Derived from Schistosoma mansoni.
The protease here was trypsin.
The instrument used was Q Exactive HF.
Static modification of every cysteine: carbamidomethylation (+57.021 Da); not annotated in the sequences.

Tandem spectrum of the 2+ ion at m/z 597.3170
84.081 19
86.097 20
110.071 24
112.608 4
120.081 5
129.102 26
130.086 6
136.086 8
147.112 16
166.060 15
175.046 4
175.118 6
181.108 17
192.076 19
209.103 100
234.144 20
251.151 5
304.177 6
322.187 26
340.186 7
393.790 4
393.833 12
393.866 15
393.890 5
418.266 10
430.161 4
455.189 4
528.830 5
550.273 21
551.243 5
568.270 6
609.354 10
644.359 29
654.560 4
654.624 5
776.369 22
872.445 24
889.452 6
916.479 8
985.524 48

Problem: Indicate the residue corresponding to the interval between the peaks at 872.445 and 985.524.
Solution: The match is leucine or isoleucine (L/I): gap 113.079, residue mass 113.084.

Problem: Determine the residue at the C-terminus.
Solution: Lysine (K)

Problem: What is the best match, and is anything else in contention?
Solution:
- AHLNNPEIASK: 0.99

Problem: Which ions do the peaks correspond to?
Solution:
84.081: K-NH3 immonium
86.097: L/I immonium
110.071: H immonium
129.102: y1-H2O
130.086: y1-NH3
147.112: y1
181.108: a2
209.103: b2
234.144: y2
251.151: internal HL
304.177: b3-H2O
322.187: b3
340.186: internal PEI
418.266: y4
455.189: internal NNPE
550.273: b5
644.359: y6
776.369: b7
872.445: y8
889.452: b8
985.524: y9